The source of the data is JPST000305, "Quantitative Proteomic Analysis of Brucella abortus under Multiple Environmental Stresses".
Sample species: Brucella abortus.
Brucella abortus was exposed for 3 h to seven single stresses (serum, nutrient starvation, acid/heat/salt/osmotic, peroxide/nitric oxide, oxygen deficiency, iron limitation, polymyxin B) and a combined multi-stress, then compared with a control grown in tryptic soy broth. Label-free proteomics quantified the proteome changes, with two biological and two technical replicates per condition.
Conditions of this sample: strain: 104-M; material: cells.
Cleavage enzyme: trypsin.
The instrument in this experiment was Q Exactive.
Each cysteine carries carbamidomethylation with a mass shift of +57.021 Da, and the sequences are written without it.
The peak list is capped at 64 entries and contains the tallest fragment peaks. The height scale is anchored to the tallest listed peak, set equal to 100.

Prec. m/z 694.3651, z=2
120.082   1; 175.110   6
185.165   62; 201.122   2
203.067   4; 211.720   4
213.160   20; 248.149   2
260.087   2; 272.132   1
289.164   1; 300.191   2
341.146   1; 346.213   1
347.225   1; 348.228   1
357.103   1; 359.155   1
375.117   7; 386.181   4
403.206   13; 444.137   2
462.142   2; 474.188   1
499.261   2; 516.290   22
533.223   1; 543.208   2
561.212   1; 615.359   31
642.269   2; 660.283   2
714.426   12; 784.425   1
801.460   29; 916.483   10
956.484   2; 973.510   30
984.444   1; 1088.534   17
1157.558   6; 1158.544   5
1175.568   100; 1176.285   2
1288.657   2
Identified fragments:
289.16  y2 +NR
403.21  y3 +N
516.29  y4 +I
615.36  y5 +V
714.43  y6 +V
801.46  y7 +S
916.48  y8 +D
973.51  y9 +G
1088.53  y10 +D
1175.57  y11 +S
1288.66  y12 +I
213.16  b2 +VI
300.19  b3 +S
386.18  y3-NH3
499.26  y4-NH3
956.48  y9-NH3
1157.56  y11-H2O
1158.54  y11-NH3
185.17  a2
201.12  IS internal
203.07  SD internal
260.09  SDG internal
359.16  GDSV internal
375.12  SDGD internal
Top hit: VISDGDSVVINNR [0.99]
PTMs: none
Molecular formula: C57H98N18O22
Monoisotopic mass: 1386.7103 Da
Cleavages seen: 11 of 12
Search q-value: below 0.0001
Source protein: Outer membrane lipoprotein carrier protein LolA (BruAb1_1978, Q57AQ2)
Taxon: Brucella abortus